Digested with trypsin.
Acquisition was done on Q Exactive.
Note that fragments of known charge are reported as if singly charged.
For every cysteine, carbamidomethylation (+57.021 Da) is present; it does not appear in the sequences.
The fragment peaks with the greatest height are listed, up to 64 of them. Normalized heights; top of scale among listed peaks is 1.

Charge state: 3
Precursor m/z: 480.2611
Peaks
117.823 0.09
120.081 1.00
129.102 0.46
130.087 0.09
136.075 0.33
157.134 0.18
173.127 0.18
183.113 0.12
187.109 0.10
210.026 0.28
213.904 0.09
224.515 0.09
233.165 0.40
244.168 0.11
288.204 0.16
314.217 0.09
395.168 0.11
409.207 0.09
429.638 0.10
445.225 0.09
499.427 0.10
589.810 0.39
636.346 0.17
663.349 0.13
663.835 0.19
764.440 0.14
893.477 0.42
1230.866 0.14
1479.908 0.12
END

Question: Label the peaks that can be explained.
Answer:
288.204,y2
636.346,y5
764.440,y6
893.477,y7
589.810,y10^2+
663.349,y11^2+
233.165,a2
120.081,Imm-F
136.075,Imm-Y

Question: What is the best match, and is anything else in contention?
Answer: LFDAVEKQYGIR (99%)

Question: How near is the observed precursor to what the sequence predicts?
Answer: The calculated m/z is 480.2611, so the error is -0.1 ppm.

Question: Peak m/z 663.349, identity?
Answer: m/z: 663.349 | Ion: y11^2+ | Description: the last 11 residues (FDAVEKQYGIR), charge 2+